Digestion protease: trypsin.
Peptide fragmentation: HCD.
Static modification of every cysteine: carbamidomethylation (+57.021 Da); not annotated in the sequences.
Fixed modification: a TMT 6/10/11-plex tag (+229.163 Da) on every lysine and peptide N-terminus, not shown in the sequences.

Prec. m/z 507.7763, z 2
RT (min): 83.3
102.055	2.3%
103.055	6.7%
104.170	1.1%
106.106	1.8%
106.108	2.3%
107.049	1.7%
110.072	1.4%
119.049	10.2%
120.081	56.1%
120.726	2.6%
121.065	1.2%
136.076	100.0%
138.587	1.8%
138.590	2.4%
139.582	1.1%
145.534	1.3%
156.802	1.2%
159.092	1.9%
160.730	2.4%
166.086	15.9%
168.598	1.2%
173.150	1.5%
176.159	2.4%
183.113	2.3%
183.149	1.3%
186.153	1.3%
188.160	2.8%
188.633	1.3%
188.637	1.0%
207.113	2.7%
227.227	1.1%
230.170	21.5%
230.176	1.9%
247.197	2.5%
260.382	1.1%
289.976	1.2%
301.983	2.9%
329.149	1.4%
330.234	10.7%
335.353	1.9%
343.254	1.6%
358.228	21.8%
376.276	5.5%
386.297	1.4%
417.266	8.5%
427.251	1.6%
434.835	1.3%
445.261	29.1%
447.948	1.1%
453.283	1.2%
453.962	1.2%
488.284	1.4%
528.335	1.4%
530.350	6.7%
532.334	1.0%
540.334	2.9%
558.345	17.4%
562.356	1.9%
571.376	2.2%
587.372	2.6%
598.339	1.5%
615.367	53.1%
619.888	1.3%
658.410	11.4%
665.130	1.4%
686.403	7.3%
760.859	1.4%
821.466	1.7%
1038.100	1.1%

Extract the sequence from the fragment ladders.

The precursor ion at m/z 507.7763 carries charge 2+, so its neutral mass is 1013.538 Da.

Reading from the N-terminal end, the b series starts at a proton (1.007):
b1 358.228: +357.221 = Q with the terminal +229.16
b2 445.261: +87.033 = S
b3 558.345: +113.084 = L/I
b4 615.367: +57.022 = G
b5 686.403: +71.036 = A
Remainder from the last b ion to MH+ minus water: 310.13 = a gap (could be F + Y, in either order)

These steps get as far as QSLGA[310.13 Da], leaving the gaps open. L stands for leucine or isoleucine, which have the same mass.

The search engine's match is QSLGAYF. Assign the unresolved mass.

- YF: calculated 310.132, observed 310.13
Peptide mass: 1013.538 Da (calculated).

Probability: 95%
Annotated peaks: imm(F) at 120.081 | imm(Y) at 136.076 | y1 at 166.086 | tag ion at 230.170 | y2 at 329.149 | a1 at 330.234 | b1 at 358.228 | a2 at 417.266 | b2-H2O at 427.251 | b2 at 445.261 | a3 at 530.350 | b3-H2O at 540.334 | b3 at 558.345 | a4 at 587.372 | b4-NH3 at 598.339 | b4 at 615.367 | a5 at 658.410 | b5 at 686.403